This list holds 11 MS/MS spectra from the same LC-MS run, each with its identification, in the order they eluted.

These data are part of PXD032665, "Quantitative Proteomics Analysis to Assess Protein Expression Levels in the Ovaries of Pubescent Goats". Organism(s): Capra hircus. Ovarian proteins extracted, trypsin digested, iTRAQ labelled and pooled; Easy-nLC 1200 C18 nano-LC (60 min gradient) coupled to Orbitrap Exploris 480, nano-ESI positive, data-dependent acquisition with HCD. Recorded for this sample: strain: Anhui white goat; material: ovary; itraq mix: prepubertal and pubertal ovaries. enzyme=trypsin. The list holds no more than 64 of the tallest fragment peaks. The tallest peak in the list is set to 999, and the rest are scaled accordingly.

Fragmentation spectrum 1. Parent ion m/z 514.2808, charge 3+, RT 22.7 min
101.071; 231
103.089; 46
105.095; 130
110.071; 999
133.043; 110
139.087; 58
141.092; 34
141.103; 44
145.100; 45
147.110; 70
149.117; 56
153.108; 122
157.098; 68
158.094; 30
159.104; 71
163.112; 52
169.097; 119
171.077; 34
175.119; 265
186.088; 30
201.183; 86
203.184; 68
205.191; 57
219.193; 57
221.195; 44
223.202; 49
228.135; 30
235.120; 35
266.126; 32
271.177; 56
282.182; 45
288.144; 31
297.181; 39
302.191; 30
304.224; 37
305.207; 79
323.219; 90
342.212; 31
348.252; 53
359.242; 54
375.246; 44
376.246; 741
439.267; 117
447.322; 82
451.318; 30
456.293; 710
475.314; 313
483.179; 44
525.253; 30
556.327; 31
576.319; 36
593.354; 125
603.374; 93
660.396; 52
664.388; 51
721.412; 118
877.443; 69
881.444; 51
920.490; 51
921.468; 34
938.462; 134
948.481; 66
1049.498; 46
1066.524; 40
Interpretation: [+304.2054]-AVQGC[+57.0215]GAHPAIR (99%)
PTMs: an iTRAQ 8-plex tag on the N-terminus and carbamidomethylation on C5 | Calculated monoisotopic mass: 1539.8247 Da | Precursor error: -2.7 ppm | Share of listed intensity explained: 76% | Cleavages seen: 10 of 11 | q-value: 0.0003
Annotation:
m/z 175.119: y1
m/z 359.242: y3
m/z 456.293: y4
m/z 593.354: y5
m/z 297.181: y5++
m/z 664.388: y6
m/z 721.412: y7
m/z 881.444: y8
m/z 938.462: y9
m/z 1066.524: y10
m/z 376.246: b1
m/z 475.314: b2
m/z 603.374: b3
m/z 660.396: b4
m/z 877.443: b6
m/z 948.481: b7
m/z 158.094: y1-NH3
m/z 271.177: y2-NH3
m/z 342.212: y3-NH3
m/z 439.267: y4-NH3
m/z 576.319: y5-NH3
m/z 1049.498: y10-NH3
m/z 525.253: y10-NH3++
m/z 348.252: a1
m/z 447.322: a2
m/z 920.490: a7
m/z 141.103: int(PA-CO)
m/z 169.097: int(PA)
m/z 186.088: int(QG)
m/z 228.135: int(VQ)
m/z 235.120: int(HP)
m/z 266.126: int(GAH)
m/z 282.182: int(PAI)
m/z 101.071: Imm-Q
m/z 110.071: Imm-H
m/z 133.043: Imm-C(cam)

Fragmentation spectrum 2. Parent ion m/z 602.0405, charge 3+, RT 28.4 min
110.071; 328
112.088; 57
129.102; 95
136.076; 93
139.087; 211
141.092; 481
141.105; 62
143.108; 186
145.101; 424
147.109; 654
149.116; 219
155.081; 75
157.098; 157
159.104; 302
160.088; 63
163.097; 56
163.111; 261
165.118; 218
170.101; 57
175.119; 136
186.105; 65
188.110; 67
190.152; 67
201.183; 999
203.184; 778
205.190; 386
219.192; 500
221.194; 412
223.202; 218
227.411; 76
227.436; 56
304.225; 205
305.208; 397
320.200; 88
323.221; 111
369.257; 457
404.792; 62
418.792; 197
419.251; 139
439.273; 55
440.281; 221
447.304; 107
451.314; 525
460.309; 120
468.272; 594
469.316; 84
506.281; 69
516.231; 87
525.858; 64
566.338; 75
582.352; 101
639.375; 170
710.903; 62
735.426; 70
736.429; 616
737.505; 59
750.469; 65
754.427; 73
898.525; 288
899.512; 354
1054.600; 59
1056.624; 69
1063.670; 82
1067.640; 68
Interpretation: [+304.2054]-K[+304.2054]VTLSTDK[+304.2054] (90%)
PTMs: an iTRAQ 8-plex tag on the N-terminus, an iTRAQ 8-plex tag on K1 and an iTRAQ 8-plex tag on K8 | Calculated monoisotopic mass: 1803.1234 Da | Precursor error: -13.1 ppm | Share of listed intensity explained: 16% | Cleavages seen: 6 of 7 | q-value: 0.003
Annotation:
m/z 451.314: y1
m/z 566.338: y2
m/z 754.427: y4
m/z 1067.640: y7
m/z 737.505: b1
m/z 369.257: b1++
m/z 418.792: b2++
m/z 469.316: b3++
m/z 525.858: b4++
m/z 460.309: b3-H2O++
m/z 305.208: whole tag

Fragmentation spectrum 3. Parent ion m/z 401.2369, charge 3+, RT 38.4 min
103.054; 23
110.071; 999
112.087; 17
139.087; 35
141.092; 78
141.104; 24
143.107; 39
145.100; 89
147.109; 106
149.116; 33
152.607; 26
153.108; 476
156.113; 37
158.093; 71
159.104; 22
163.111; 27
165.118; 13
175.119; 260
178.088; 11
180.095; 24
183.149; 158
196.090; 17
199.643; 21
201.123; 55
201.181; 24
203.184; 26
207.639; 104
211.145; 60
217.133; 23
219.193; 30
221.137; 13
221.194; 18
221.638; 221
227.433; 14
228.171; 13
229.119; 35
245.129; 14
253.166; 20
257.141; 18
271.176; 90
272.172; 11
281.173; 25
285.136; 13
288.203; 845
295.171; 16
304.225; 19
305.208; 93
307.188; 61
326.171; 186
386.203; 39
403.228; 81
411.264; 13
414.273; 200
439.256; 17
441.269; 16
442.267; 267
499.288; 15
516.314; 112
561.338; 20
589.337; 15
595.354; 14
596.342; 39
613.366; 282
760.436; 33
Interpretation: [+304.2054]-HFPLDLR (99%)
PTMs: an iTRAQ 8-plex tag on the N-terminus | Calculated monoisotopic mass: 1200.6922 Da | Precursor error: -2.8 ppm | Share of listed intensity explained: 73% | Cleavages seen: 6 of 6 | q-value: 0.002
Annotation:
m/z 175.119: y1
m/z 288.203: y2
m/z 403.228: y3
m/z 516.314: y4
m/z 613.366: y5
m/z 307.188: y5++
m/z 760.436: y6
m/z 442.267: b1
m/z 221.638: b1++
m/z 589.337: b2
m/z 295.171: b2++
m/z 158.093: y1-NH3
m/z 271.176: y2-NH3
m/z 386.203: y3-NH3
m/z 499.288: y4-NH3
m/z 595.354: y5-H2O
m/z 596.342: y5-NH3
m/z 414.273: a1
m/z 561.338: a2
m/z 183.149: int(PL-CO)
m/z 201.123: int(LD-CO)
m/z 211.145: int(PL)
m/z 217.133: int(FP-CO)
m/z 229.119: int(LD)
m/z 245.129: int(FP)
m/z 326.171: int(PLD)
m/z 439.256: int(PLDL)
m/z 110.071: Imm-H
m/z 112.087: Imm-R-NH3

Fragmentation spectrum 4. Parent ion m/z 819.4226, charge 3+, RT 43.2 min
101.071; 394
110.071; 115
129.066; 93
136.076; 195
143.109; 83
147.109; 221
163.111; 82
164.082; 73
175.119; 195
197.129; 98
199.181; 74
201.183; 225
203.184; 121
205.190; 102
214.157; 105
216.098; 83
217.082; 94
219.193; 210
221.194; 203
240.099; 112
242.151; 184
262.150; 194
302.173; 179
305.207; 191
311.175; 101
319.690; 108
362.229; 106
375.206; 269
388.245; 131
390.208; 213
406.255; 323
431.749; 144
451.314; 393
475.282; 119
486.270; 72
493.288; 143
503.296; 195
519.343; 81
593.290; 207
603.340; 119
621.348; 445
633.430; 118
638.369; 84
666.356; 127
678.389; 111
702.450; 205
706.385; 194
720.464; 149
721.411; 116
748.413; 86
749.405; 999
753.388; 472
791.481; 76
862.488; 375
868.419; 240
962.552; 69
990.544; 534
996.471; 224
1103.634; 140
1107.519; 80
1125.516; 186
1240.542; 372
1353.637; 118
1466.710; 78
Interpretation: [+304.2054]-TSQQLQLIDEQDSYIQSR (99%)
PTMs: an iTRAQ 8-plex tag on the N-terminus | Calculated monoisotopic mass: 2455.2498 Da | Precursor error: -1.5 ppm | Share of listed intensity explained: 59% | Cleavages seen: 17 of 17 | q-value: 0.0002
Annotation:
m/z 175.119: y1
m/z 262.150: y2
m/z 390.208: y3
m/z 503.296: y4
m/z 666.356: y5
m/z 753.388: y6
m/z 868.419: y7
m/z 996.471: y8
m/z 1125.516: y9
m/z 1240.542: y10
m/z 1353.637: y11
m/z 1466.710: y12
m/z 406.255: b1
m/z 493.288: b2
m/z 621.348: b3
m/z 749.405: b4
m/z 862.488: b5
m/z 990.544: b6
m/z 1103.634: b7
m/z 486.270: y4-NH3
m/z 1107.519: y9-H2O
m/z 475.282: b2-H2O
m/z 603.340: b3-H2O
m/z 721.411: a4
m/z 962.552: a6
m/z 216.098: int(SQ)
m/z 242.151: int(QL)
m/z 101.071: Imm-Q
m/z 136.076: Imm-Y

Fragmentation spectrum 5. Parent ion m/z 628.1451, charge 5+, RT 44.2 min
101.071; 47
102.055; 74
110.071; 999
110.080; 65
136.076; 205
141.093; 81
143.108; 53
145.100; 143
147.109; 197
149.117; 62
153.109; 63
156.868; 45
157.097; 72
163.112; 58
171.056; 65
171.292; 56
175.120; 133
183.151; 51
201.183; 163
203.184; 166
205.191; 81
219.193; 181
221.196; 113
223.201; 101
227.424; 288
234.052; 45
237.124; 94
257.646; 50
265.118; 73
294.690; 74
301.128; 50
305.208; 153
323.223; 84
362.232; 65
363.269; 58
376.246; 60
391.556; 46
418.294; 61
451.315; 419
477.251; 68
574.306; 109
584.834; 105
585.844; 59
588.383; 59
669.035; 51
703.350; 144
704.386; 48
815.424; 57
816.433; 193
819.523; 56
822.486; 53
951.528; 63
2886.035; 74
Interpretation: [+304.2054]-GPDELHYTYLDTFGRPVIVAHK[+304.2054] (90%)
PTMs: an iTRAQ 8-plex tag on the N-terminus and an iTRAQ 8-plex tag on K22 | Calculated monoisotopic mass: 3135.6967 Da | Precursor error: -2.4 ppm | Share of listed intensity explained: 40% | Cleavages seen: 8 of 21 | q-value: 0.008
Annotation:
m/z 451.315: y1
m/z 294.690: y2++
m/z 822.486: y12++
m/z 362.232: b1
m/z 574.306: b3
m/z 703.350: b4
m/z 816.433: b5
m/z 477.251: b6++
m/z 102.055: Imm-E
m/z 110.071: Imm-H
m/z 136.076: Imm-Y

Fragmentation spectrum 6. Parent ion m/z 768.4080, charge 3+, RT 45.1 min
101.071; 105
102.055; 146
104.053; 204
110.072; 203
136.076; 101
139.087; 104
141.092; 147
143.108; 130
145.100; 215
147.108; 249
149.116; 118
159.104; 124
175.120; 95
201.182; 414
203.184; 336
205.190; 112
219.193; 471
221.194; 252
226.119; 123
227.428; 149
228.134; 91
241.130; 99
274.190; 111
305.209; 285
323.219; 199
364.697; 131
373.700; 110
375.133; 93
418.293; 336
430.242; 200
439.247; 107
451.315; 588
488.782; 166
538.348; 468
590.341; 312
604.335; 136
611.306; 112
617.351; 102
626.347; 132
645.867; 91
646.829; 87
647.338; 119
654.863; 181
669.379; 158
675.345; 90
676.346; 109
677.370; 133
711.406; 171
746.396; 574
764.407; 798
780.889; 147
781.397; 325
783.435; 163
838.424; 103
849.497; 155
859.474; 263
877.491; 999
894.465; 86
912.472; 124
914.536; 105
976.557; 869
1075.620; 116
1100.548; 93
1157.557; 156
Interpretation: [+304.2054]-IGDSSIVVAGGMENMSK[+304.2054] (99%)
PTMs: an iTRAQ 8-plex tag on the N-terminus and an iTRAQ 8-plex tag on K17 | Calculated monoisotopic mass: 2302.2122 Da | Precursor error: -4.4 ppm | Share of listed intensity explained: 52% | Cleavages seen: 14 of 16 | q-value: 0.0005
Annotation:
m/z 451.315: y1
m/z 538.348: y2
m/z 669.379: y3
m/z 783.435: y4
m/z 912.472: y5
m/z 1100.548: y7
m/z 1157.557: y8
m/z 418.293: b1
m/z 590.341: b3
m/z 677.370: b4
m/z 764.407: b5
m/z 877.491: b6
m/z 976.557: b7
m/z 1075.620: b8
m/z 894.465: y5-H2O
m/z 746.396: b5-H2O
m/z 859.474: b6-H2O
m/z 849.497: a6
m/z 228.134: int(VAG)
m/z 375.133: int(MEN)
m/z 102.055: Imm-E
m/z 104.053: Imm-M
m/z 305.209: whole tag

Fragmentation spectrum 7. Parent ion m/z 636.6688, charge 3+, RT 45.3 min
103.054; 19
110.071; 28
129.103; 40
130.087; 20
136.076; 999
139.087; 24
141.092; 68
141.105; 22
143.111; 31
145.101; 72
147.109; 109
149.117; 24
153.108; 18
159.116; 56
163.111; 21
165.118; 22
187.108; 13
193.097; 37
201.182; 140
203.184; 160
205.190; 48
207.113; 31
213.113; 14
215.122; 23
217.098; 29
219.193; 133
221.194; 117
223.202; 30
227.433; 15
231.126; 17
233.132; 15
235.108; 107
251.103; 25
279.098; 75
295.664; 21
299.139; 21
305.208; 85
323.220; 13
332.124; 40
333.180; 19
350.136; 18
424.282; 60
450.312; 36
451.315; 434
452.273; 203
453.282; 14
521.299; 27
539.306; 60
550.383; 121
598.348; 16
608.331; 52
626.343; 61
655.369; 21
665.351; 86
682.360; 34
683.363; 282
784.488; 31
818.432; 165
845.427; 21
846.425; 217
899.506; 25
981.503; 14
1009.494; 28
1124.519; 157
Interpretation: [+304.2054]-FSSGYYDFSVK[+304.2054] (99%)
PTMs: an iTRAQ 8-plex tag on the N-terminus and an iTRAQ 8-plex tag on K11 | Calculated monoisotopic mass: 1906.9926 Da | Precursor error: -4.2 ppm | Share of listed intensity explained: 68% | Cleavages seen: 9 of 10 | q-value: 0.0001
Annotation:
m/z 451.315: y1
m/z 550.383: y2
m/z 784.488: y4
m/z 899.506: y5
m/z 452.273: b1
m/z 539.306: b2
m/z 626.343: b3
m/z 683.363: b4
m/z 846.425: b5
m/z 1009.494: b6
m/z 1124.519: b7
m/z 521.299: b2-H2O
m/z 608.331: b3-H2O
m/z 665.351: b4-H2O
m/z 424.282: a1
m/z 598.348: a3
m/z 655.369: a4
m/z 818.432: a5
m/z 187.108: int(SV)
m/z 207.113: int(FS-CO)
m/z 217.098: int(FS-H2O)
m/z 235.108: int(FS)
m/z 251.103: int(YD-CO)
m/z 279.098: int(YD)
m/z 136.076: Imm-Y
m/z 305.208: whole tag

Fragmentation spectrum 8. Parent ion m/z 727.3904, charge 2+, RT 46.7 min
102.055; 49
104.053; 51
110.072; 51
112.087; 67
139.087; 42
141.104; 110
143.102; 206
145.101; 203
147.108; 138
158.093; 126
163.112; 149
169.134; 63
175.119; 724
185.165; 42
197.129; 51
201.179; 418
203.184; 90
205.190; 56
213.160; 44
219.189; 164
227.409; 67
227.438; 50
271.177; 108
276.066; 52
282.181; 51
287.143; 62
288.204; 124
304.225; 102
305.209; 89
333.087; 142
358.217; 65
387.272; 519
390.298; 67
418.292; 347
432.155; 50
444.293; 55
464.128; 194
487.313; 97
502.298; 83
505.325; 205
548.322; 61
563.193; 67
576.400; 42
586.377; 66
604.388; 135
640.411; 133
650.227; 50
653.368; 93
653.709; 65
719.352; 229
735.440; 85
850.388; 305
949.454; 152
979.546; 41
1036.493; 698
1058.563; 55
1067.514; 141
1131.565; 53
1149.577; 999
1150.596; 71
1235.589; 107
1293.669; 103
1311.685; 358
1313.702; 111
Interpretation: [+304.2054]-LSVMGC[+57.0215]DVLR (99%)
PTMs: an iTRAQ 8-plex tag on the N-terminus and carbamidomethylation on C6 | Calculated monoisotopic mass: 1452.7736 Da | Precursor error: -5.0 ppm | Share of listed intensity explained: 51% | Cleavages seen: 8 of 9 | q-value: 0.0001
Annotation:
m/z 175.119: y1
m/z 288.204: y2
m/z 387.272: y3
m/z 502.298: y4
m/z 719.352: y6
m/z 850.388: y7
m/z 949.454: y8
m/z 1036.493: y9
m/z 418.292: b1
m/z 505.325: b2
m/z 604.388: b3
m/z 735.440: b4
m/z 1067.514: b7
m/z 158.093: y1-NH3
m/z 271.177: y2-NH3
m/z 487.313: b2-H2O
m/z 586.377: b3-H2O
m/z 390.298: a1
m/z 576.400: a3
m/z 185.165: int(VL-CO)
m/z 213.160: int(VL)
m/z 276.066: int(C[+57.0215]D)
m/z 333.087: int(GC[+57.0215]D)
m/z 432.155: int(GC[+57.0215]DV)
m/z 464.128: int(MGC[+57.0215]D)
m/z 104.053: Imm-M
m/z 112.087: Imm-R-NH3

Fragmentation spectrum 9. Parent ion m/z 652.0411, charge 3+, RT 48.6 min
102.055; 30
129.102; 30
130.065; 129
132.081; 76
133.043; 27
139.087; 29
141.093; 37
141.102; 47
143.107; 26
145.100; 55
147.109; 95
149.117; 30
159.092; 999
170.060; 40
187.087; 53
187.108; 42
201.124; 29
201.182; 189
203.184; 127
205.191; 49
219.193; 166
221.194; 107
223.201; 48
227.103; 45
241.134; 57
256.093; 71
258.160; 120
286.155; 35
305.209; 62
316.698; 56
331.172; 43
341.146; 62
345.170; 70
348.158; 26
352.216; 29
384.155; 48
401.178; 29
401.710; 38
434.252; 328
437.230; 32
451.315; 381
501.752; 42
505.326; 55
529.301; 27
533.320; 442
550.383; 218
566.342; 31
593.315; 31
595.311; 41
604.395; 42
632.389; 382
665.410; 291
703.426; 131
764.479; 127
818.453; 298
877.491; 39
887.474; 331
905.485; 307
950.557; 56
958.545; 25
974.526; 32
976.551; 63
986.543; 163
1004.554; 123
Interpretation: [+304.2054]-EVVADSVWVDVK[+304.2054] (99%)
PTMs: an iTRAQ 8-plex tag on the N-terminus and an iTRAQ 8-plex tag on K12 | Calculated monoisotopic mass: 1953.1033 Da | Precursor error: -0.9 ppm | Share of listed intensity explained: 70% | Cleavages seen: 11 of 11 | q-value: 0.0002
Annotation:
m/z 451.315: y1
m/z 550.383: y2
m/z 665.410: y3
m/z 764.479: y4
m/z 950.557: y5
m/z 434.252: b1
m/z 533.320: b2
m/z 632.389: b3
m/z 703.426: b4
m/z 818.453: b5
m/z 905.485: b6
m/z 1004.554: b7
m/z 887.474: b6-H2O
m/z 986.543: b7-H2O
m/z 505.326: a2
m/z 604.395: a3
m/z 877.491: a6
m/z 976.551: a7
m/z 187.108: int(SV)
m/z 258.160: int(VW-CO)
m/z 286.155: int(VW)
m/z 401.178: int(WVD)
m/z 102.055: Imm-E
m/z 159.092: Imm-W
m/z 305.209: whole tag

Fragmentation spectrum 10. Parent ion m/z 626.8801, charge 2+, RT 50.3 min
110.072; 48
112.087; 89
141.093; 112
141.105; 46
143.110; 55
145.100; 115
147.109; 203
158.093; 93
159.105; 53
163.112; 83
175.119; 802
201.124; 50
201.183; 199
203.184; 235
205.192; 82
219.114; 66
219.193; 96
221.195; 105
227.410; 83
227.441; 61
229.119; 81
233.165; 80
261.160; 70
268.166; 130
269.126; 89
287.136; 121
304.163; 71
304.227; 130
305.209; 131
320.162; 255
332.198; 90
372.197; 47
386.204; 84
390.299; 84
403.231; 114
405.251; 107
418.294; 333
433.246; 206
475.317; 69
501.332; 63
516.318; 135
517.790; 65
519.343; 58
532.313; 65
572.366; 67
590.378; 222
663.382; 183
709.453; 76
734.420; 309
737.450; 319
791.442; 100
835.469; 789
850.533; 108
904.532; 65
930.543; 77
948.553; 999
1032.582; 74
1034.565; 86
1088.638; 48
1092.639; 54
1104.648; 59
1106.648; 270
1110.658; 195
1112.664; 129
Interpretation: [+304.2054]-ITAFIVER (99%)
PTMs: an iTRAQ 8-plex tag on the N-terminus | Calculated monoisotopic mass: 1251.7494 Da | Precursor error: -3.0 ppm | Share of listed intensity explained: 52% | Cleavages seen: 7 of 7 | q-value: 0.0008
Annotation:
m/z 175.119: y1
m/z 304.163: y2
m/z 403.231: y3
m/z 516.318: y4
m/z 663.382: y5
m/z 332.198: y5++
m/z 734.420: y6
m/z 835.469: y7
m/z 418.294: b1
m/z 519.343: b2
m/z 590.378: b3
m/z 737.450: b4
m/z 850.533: b5
m/z 158.093: y1-NH3
m/z 287.136: y2-NH3
m/z 386.204: y3-NH3
m/z 501.332: b2-H2O
m/z 572.366: b3-H2O
m/z 390.299: a1
m/z 709.453: a4
m/z 201.124: int(VE-CO)
m/z 219.114: int(AF)
m/z 229.119: int(VE)
m/z 233.165: int(FI-CO)
m/z 261.160: int(FI)
m/z 320.162: int(TAF)
m/z 433.246: int(TAFI)
m/z 112.087: Imm-R-NH3

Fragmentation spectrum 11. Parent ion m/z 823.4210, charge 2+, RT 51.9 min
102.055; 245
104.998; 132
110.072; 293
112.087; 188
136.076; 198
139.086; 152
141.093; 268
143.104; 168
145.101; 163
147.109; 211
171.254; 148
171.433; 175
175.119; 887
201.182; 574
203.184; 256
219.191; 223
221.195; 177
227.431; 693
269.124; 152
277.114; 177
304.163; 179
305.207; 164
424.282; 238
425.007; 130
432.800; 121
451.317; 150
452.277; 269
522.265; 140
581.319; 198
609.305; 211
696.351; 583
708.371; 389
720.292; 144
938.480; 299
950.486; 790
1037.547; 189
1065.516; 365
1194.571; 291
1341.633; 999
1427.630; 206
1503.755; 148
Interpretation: [+304.2054]-FEDLEVSAFER (99%)
PTMs: an iTRAQ 8-plex tag on the N-terminus | Calculated monoisotopic mass: 1644.8302 Da | Precursor error: -1.7 ppm | Share of listed intensity explained: 47% | Cleavages seen: 8 of 10 | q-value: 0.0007
Annotation:
m/z 175.119: y1
m/z 304.163: y2
m/z 522.265: y4
m/z 609.305: y5
m/z 708.371: y6
m/z 950.486: y8
m/z 1065.516: y9
m/z 1194.571: y10
m/z 452.277: b1
m/z 581.319: b2
m/z 696.351: b3
m/z 938.480: b5
m/z 1037.547: b6
m/z 424.282: a1
m/z 102.055: Imm-E
m/z 112.087: Imm-R-NH3